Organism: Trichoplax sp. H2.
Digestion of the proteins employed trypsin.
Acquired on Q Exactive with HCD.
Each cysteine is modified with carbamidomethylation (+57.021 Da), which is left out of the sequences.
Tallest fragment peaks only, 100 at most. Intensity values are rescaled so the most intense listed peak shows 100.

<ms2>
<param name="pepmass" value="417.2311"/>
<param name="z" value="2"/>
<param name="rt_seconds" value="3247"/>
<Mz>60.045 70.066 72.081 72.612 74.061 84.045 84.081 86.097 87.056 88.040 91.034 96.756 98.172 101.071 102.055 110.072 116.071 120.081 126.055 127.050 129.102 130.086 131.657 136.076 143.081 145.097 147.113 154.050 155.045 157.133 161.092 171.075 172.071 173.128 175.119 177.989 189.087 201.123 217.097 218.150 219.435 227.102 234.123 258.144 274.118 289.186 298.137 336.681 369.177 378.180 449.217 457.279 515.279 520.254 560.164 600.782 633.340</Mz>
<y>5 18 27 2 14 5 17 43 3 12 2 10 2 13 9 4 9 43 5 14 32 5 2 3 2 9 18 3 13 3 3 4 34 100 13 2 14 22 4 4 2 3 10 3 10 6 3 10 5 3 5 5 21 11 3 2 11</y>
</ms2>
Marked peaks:
147.11 y1
218.15 y2
378.18 y3
449.22 y4
520.25 y5
633.34 y6
201.12 b2
129.10 y1-H2O
130.09 y1-NH3
74.06 a1
173.13 a2
72.08 immonium V
84.08 immonium K-NH3
86.10 immonium L/I
Leading candidate: TVLAACAK
Certainty: secure, 99%
Mods: only the fixed ones | Chemical formula: C35H64N10O11S | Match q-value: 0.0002 | Order not fixed by the main ion series: T1-V2